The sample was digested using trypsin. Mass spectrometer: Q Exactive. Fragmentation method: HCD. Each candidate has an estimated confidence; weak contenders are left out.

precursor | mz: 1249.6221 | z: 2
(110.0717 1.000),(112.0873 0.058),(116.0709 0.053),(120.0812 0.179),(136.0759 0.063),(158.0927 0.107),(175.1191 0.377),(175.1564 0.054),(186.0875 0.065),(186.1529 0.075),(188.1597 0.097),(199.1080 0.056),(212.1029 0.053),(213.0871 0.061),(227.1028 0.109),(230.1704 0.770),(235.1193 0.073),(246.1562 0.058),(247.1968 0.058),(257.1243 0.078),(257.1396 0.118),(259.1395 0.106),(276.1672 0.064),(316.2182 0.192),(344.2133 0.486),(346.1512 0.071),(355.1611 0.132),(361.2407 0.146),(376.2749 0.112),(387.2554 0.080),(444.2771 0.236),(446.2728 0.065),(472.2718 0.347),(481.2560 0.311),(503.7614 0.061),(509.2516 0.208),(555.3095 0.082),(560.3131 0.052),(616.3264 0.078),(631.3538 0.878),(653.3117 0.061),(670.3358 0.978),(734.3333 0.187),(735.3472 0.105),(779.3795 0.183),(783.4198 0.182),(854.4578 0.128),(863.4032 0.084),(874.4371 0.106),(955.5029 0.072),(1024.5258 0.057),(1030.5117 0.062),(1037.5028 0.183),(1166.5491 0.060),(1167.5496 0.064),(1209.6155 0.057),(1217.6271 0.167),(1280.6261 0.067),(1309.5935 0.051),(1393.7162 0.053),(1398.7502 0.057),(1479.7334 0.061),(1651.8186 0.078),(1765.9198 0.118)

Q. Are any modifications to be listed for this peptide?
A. Yes, this peptide has a TMT 6/10/11-plex tag on the N-terminus and oxidation on M3.

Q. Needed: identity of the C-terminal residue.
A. R = arginine.

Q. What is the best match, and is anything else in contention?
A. (+229.16)-NQM(+15.99)DIATSLLEYGADANAVTR
Estimated probability: 0.99

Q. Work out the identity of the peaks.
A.
y1 175.1191
y2 276.1672
y4 446.2728
y5 560.3131
y6 631.3538
y9 874.4371
y10 1037.5028
y11 1166.5491
y14 1479.7334
y16 1651.8186
b1 344.2133
b2 472.2718
b4 734.3333
y1-NH3 158.0927
y2-NH3 259.1395
b3-CH4SO 555.3095
b4-CH4SO 670.3358
b5-CH4SO 783.4198
b6-CH4SO 854.4578
b7-CH4SO 955.5029
a1 316.2182
a2 444.2771
p-CH4SO++ 1217.6271
internal ANA 257.1243
imm R-NH3 112.0873
imm Y 136.0759
intact tag 230.1704
y11 iso1 1167.5496

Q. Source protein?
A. Ankyrin-3 (Ank3, G5E8K5), residues 625 to 645.

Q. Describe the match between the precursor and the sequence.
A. From the calculated m/z, 1249.6234, an error of -1.0 ppm follows.